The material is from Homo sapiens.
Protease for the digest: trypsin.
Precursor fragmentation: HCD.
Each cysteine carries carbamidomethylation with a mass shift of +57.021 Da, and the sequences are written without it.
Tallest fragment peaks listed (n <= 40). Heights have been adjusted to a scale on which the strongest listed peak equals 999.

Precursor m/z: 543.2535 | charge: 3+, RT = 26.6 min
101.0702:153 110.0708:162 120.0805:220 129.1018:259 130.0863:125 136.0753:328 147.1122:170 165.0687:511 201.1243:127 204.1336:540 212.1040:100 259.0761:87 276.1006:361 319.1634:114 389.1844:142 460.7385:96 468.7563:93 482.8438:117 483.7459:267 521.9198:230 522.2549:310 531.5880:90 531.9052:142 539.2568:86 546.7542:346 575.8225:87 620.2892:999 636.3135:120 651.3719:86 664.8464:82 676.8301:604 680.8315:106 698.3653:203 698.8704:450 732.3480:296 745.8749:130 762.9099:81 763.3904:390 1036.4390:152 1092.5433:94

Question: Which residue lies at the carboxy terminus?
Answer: The residue is lysine (K).

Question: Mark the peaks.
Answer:
101.0702	Imm-Q
120.0805	Imm-F
129.1018	y1-18
130.0863	y1-17
136.0753	Imm-Y
147.1122	y1
204.1336	y2
212.1040	b2-64
259.0761	b2-17
276.1006	b2
319.1634	y3
389.1844	b3
521.9198	p-64^3+
522.2549	p-64^3+ iso1
546.7542	y10^2+
620.2892	y11^2+
676.8301	y12^2+
732.3480	y13-17^2+

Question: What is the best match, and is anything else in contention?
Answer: M[+15.9949]QIFGDRQPGYDGK
Conf.: 99%

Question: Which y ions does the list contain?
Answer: y1, y2, y3, y10, y11 and y12.

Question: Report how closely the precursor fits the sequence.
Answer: Theoretical m/z = 543.2560, thus error = -4.5 ppm.

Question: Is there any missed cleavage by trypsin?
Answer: 1, after R7.